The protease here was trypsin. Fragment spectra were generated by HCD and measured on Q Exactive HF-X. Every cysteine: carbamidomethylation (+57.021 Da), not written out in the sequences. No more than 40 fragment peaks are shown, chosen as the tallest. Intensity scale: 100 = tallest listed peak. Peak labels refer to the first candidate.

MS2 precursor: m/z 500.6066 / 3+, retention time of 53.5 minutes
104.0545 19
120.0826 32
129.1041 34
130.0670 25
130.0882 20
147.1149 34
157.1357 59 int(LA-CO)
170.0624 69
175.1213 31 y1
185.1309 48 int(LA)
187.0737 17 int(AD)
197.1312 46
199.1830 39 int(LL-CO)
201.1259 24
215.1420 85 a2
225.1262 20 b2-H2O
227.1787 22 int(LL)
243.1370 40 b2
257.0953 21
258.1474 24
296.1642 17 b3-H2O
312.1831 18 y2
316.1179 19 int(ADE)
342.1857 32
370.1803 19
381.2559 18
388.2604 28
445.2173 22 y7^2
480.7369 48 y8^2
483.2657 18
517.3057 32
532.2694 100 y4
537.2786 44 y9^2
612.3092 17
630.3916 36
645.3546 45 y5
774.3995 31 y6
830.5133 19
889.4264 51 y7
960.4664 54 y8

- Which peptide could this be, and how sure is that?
    ELALLADELGYHR, 0.99

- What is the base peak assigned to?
  The identity of the m/z 532.2694 peak is y4: the last 4 residues (GYHR), charge 1+.

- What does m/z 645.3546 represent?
  The peak at m/z 645.3546 is assigned to y5, which represents the last 5 residues (LGYHR), charge 1+.

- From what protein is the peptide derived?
  MsnO8 family LLM class oxidoreductase (MX635_02220, A0AAW8R5X6, Carnobacterium divergens), residues 26 to 38; it is shared, with other genes numbering 2.